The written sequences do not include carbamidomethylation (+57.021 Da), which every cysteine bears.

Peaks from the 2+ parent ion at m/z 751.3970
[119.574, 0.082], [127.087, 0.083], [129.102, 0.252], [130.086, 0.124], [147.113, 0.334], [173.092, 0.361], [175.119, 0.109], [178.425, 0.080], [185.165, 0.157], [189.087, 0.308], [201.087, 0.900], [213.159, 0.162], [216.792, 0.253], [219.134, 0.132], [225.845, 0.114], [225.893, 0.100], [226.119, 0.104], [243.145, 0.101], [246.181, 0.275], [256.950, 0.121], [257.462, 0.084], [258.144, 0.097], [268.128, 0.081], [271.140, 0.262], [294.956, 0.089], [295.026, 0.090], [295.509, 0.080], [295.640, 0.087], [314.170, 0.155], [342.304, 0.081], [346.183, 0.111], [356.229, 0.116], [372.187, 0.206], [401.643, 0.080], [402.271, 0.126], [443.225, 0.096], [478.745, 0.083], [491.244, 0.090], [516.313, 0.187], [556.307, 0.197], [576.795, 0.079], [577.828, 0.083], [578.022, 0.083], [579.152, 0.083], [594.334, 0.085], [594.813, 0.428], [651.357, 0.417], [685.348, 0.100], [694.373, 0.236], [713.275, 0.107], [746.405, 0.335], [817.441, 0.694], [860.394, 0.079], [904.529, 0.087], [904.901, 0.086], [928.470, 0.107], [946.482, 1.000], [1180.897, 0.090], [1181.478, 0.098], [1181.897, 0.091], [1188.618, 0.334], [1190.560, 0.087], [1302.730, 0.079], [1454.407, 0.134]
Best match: AEIK[GG]EATENGVVK
Certainty: 99%
PTMs: a diglycine remnant of ubiquitin on K4 | Formula: C63H108N18O24 | Calculated mass: 1500.7784 Da | Error: +0.7 ppm | Intensity explained: 61% | Organism: Phaffia rhodozyma | Order taken from the database: A1-E2, T7-E8, G10-V11
Marked peaks: 129.102 (y1-H2O) | 130.086 (y1-NH3) | 147.113 (y1) | 173.092 (a2) | 201.087 (b2) | 246.181 (y2) | 271.140 (internal NGV) | 314.170 (b3) | 356.229 (internal IK[GG]) | 372.187 (internal K[GG]E) | 402.271 (y4) | 443.225 (internal K[GG]EA) | 516.313 (y5) | 556.307 (b4) | 594.813 (y10++) | 651.357 (y11++) | 685.348 (b5) | 746.405 (y7) | 817.441 (y8) | 928.470 (y9-H2O) | 946.482 (y9) | 1188.618 (y10)

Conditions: Sample from Phaffia rhodozyma. Sample details: strain: CBS 6938; genotype: wild type; material: cells; time: 12 h culture; extract: K-ε-GG ubiquitin remnant peptide enrichment. Digestion: trypsin. Peptides were fragmented with HCD and the spectra were recorded on Q Exactive HF-X.